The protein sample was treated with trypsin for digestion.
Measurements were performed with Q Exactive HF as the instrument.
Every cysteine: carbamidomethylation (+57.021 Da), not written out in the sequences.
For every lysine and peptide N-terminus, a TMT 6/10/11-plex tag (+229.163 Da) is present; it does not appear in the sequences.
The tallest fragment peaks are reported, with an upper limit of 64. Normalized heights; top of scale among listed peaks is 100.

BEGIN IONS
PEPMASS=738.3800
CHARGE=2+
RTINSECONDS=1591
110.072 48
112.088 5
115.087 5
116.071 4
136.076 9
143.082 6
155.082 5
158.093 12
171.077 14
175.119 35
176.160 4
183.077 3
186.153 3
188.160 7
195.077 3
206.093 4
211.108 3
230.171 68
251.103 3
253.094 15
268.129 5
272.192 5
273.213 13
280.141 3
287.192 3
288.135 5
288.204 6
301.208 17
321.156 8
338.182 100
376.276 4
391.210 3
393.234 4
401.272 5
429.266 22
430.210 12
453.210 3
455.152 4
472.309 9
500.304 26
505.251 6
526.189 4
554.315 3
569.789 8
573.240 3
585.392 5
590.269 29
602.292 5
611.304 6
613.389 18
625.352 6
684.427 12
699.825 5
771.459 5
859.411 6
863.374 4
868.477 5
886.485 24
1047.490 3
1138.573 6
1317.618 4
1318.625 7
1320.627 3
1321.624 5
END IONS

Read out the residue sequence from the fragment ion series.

The 2+ precursor ion, m/z 738.3800, has neutral mass 1474.745 Da.

Here is the y series, read from the C-terminus and starting from water plus a proton (19.018):
y1 175.119: +156.101 = R
y2 338.182: +163.063 = Y
y3 453.210: +115.028 = D
y4 590.269: +137.059 = H
y ion 863.374: +273.105 = a gap consistent with C(+57.02) + L/I, or S + W
y ion 1047.490: +184.116 = a gap consistent with A + L/I
Gap between the last y ion and the whole peptide (MH+): 428.26 = a gap consistent with A + Q, after taking off the terminal +229.16

b series, N-terminal end first, starting from the mass of a proton (1.007):
b1 301.208: +300.201 = A with the terminal +229.16
b2 429.266: +128.058 = Q
b3 500.304: +71.038 = A
b4 613.389: +113.085 = L/I
b5 684.427: +71.038 = A
b6 771.459: +87.032 = S
b7 886.485: +115.026 = D
b9 1138.573: +252.088 = a gap consistent with D + H
Step from the last b ion to MH+ less water: 319.17 = a gap consistent with R + Y

Spectrum assigned to AQALASDHDYR (calc. 1474.737 Da). These steps cannot tell L from I.

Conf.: confident, 99%
Matched peaks: 110.072 immonium H | 112.088 immonium R-NH3 | 136.076 immonium Y | 158.093 y1-NH3 | 175.119 y1 | 230.171 intact tag | 253.094 int DH | 273.213 a1 | 301.208 b1 | 321.156 y2-NH3 | 338.182 y2 | 401.272 a2 | 429.266 b2 | 453.210 y3 | 455.152 int SDHD | 472.309 a3 | 500.304 b3 | 569.789 b9^2+ | 573.240 y4-NH3 | 585.392 a4 | 590.269 y4 | 613.389 b4 | 684.427 b5 | 771.459 b6 | 863.374 y7 | 868.477 b7-H2O | 886.485 b7 | 1047.490 y9 | 1138.573 b9